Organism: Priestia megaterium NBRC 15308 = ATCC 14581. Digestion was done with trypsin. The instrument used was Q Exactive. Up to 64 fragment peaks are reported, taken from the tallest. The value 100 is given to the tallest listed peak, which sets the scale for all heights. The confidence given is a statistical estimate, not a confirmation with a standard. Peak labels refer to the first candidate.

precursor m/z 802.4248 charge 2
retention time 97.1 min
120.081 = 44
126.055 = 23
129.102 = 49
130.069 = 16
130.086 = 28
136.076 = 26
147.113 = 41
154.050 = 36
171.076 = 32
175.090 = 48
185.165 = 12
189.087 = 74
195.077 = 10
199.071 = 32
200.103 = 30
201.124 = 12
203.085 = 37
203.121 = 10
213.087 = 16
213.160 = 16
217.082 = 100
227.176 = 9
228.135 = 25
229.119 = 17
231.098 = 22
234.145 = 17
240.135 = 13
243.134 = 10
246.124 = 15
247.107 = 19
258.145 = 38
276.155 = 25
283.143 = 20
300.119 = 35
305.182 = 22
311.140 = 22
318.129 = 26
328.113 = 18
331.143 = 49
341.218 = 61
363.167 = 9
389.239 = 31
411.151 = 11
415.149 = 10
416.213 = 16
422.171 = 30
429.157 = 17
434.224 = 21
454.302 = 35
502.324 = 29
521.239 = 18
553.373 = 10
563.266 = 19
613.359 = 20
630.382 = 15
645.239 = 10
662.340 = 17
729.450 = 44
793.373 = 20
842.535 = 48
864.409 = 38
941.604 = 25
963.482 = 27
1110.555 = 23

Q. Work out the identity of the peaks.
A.
  147.113 y1 +K
  276.155 y2 +E
  389.239 y3 +I
  502.324 y4 +L
  630.382 y5 +Q
  729.450 y6 +V
  842.535 y7 +I
  941.604 y8 +V
  217.082 b2 +SE
  318.129 b3 +T
  129.102 y1-18
  130.086 y1-17
  258.145 y2-18
  613.359 y5-17
  199.071 b2-18
  300.119 b3-18
  415.149 b4-18
  645.239 b6-18
  189.087 a2
  341.218 int. IVQ
  454.302 int. IVQL

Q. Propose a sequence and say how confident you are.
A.
#1 SETDTEVIVQLIEK, probability 99%
Likely also present: MAQYFVAMVEEASK, charge 2, m/z 802.38; its peaks: b2 203.085, y2 234.145, y3 305.182, b3 331.143, y4 434.224, y5 563.266, y6 662.340, y7 793.373, y8 864.409, y9 963.482, y10 1110.555